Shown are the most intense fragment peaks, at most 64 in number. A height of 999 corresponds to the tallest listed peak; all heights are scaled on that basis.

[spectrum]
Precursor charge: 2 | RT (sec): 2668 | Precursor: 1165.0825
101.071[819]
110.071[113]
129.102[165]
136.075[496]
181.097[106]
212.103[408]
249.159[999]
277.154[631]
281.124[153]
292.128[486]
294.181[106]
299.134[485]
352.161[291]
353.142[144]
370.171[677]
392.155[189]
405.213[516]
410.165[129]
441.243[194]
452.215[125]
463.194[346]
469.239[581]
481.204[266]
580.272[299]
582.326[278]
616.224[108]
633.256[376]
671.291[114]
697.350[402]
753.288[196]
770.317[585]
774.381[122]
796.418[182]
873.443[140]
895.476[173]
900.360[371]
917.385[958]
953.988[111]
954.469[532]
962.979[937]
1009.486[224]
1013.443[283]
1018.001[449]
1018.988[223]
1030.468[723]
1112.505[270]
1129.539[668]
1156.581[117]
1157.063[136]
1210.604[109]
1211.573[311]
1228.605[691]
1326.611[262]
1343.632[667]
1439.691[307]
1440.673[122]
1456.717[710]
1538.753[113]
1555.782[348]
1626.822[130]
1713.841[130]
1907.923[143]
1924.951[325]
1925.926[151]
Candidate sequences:
* IYQPNSAVLDVVIFHRDDNN (99%)
Modifications: none; Share of listed intensity explained: 80%; Bond coverage: 13 of 19; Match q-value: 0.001; Protein: Allergen Cr-PI (LOC103514781, A0A1S4EI64); Residues: 995-1014
Identified fragments: 101.071 [immonium Q]; 110.071 [immonium H]; 136.075 [immonium Y]; 212.103 [internal PN]; 249.159 [a2]; 277.154 [b2]; 281.124 [internal PNS-H2O]; 292.128 [internal YQ]; 299.134 [internal PNS]; 370.171 [internal PNSA]; 405.213 [b3]; 469.239 [internal PNSAV]; 582.326 [internal PNSAVL]; 633.256 [y5]; 753.288 [y6-NH3]; 770.317 [y6]; 774.381 [b7]; 873.443 [b8]; 900.360 [y7-NH3]; 917.385 [y7]; 954.469 [y17-NH3^2+]; 962.979 [y17^2+]; 1013.443 [y8-NH3]; 1018.001 [y18-H2O^2+]; 1030.468 [y8]; 1112.505 [y9-NH3]; 1129.539 [y9]; 1210.604 [y10-H2O]; 1211.573 [y10-NH3]; 1228.605 [y10]; 1326.611 [y11-NH3]; 1343.632 [y11]; 1439.691 [y12-NH3]; 1456.717 [y12]; 1538.753 [y13-NH3]; 1555.782 [y13]; 1626.822 [y14]; 1713.841 [y15]; 1907.923 [y17-NH3]; 1924.951 [y17]

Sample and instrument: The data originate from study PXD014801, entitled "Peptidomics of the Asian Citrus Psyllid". organism=Diaphorina citri. No protease digestion was performed before the peptides were measured. The measurements were made on Orbitrap Fusion Lumos.